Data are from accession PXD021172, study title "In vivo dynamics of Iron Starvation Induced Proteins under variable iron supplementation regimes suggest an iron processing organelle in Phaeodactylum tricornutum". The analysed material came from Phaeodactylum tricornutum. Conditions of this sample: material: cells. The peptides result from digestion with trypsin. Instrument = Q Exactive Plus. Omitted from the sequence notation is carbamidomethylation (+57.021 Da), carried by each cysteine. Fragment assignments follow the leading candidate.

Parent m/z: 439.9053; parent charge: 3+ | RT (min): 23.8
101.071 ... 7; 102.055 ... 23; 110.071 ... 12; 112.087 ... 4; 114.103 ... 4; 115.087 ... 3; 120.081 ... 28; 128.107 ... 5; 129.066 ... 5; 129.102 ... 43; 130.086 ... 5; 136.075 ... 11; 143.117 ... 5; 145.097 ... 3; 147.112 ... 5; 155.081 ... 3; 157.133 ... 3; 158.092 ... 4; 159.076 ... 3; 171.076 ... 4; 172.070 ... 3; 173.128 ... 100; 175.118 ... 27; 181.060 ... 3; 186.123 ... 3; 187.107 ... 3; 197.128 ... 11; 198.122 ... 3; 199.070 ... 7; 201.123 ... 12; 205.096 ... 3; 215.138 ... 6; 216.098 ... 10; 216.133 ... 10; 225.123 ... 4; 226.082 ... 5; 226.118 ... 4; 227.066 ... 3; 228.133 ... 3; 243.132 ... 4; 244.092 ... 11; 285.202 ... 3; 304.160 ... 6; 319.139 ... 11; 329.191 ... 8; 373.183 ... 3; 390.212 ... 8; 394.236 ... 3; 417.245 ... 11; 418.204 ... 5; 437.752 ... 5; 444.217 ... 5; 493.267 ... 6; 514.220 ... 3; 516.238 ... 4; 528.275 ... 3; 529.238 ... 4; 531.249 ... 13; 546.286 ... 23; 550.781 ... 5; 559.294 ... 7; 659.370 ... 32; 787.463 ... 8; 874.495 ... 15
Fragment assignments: a_1 at 102.055, y_1-18 at 129.102, y_1-17 at 130.086, y_1 at 147.112, y_2-18 at 186.123, y_2-17 at 187.107, y_8^2 at 394.236, y_9^2 at 437.752, y_10-18^2 at 493.267, y_8 at 787.463, y_9 at 874.495
Putative IDs: {"EKGESLAEAAKGK": "90%"}
Formula: C55H96N16O21
Share of listed intensity explained: 20%
Backbone bonds with an ion: 3 of 12
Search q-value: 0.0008
Protein: Uncharacterized protein (PHATRDRAFT_47694, B7G4K4)
Order taken from the database: E1-E4, L6-G12